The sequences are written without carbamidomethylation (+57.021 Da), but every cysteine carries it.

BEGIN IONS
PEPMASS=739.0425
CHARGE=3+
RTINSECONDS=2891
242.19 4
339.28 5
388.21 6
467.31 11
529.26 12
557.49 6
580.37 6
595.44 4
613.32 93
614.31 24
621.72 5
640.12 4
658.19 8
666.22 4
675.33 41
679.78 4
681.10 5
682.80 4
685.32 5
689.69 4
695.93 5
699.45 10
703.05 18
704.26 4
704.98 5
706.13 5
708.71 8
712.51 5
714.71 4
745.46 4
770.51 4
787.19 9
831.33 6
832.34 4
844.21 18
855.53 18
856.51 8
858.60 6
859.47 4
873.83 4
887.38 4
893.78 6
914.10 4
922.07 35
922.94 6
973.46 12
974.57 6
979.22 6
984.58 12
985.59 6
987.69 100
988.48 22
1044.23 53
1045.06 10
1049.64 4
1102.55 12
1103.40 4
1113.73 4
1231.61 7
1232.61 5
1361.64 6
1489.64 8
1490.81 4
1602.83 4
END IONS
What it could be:
#1 KIMGVEEADEEEEIPQLKK	high
PTMs: none; Calculated monoisotopic mass: 2214.1090 Da; Matched intensity: 68%; Cleavages seen: 15 of 18; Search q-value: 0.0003
Fragment assignments: b2 242.19; y3 388.21; b5 529.26; y9^2+ 557.49; y5-H2O 595.44; y5 613.32; y5 isotope 614.31; b6 658.19; b12^2+ 681.10; b13^2+ 745.46; b7 787.19; y14^2+ 844.21; y7 855.53; y7 isotope 856.51; b8 858.60; b8 isotope 859.47; y15^2+ 893.78; y16^2+ 922.07; b9 973.46; b9 isotope 974.57; y8 984.58; y8 isotope 985.59; y17^2+ 987.69; y18^2+ 1044.23; b10 1102.55; b10 isotope 1103.40; y9 1113.73; b11 1231.61; b11 isotope 1232.61; b13 1489.64; b13 isotope 1490.81; b14 1602.83

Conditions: Species listed for the study: Mus musculus and Rattus norvegicus. Experimental condition: material: brain membrane fraction; treatment: affinity purification with anti-TAFA2; method: Orbitrap Elite, CID top10. For digestion, trypsin was used. Fragmentation method: CID. The fragment scans are low resolution (about ±0.5 m/z).